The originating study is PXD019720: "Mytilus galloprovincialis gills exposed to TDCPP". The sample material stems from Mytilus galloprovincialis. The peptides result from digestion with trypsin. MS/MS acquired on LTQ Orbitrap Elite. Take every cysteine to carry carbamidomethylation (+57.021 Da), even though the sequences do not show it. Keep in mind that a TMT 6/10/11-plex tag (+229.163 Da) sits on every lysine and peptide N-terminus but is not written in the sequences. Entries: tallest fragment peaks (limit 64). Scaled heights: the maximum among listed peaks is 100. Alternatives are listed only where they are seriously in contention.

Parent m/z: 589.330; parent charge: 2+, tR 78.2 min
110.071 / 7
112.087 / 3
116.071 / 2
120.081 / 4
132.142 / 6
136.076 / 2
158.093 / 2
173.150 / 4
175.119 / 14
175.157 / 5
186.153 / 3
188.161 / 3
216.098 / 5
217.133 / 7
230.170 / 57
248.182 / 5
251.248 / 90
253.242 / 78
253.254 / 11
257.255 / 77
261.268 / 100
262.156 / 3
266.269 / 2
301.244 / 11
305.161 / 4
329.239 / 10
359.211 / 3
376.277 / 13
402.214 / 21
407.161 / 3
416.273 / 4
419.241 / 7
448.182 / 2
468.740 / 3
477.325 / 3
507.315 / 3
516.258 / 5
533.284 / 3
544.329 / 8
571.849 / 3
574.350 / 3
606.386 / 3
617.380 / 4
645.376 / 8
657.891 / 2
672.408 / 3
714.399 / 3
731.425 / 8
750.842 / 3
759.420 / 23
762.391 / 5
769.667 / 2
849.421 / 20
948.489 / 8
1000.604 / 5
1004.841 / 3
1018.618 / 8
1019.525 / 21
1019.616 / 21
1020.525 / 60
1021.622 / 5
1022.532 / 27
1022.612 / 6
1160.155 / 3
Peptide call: VSQTNPFR 99%
Mods: only the fixed ones
Monoisotopic mass: 1176.6454 Da
Intensity explained: 26%
Cleavages seen: 6 of 7
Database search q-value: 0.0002
Residues whose order the peaks leave open: P6-F7
Fragment annotation:
175.119 → y1
419.241 → y3
533.284 → y4
762.391 → y6
849.421 → y7
329.239 → b1
416.273 → b2
544.329 → b3
645.376 → b4
759.420 → b5
158.093 → y1-NH3
305.161 → y2-NH3
402.214 → y3-NH3
516.258 → y4-NH3
301.244 → a1
617.380 → a4
731.425 → a5
112.087 → imm(R-NH3)
120.081 → imm(F)
230.170 → tag ion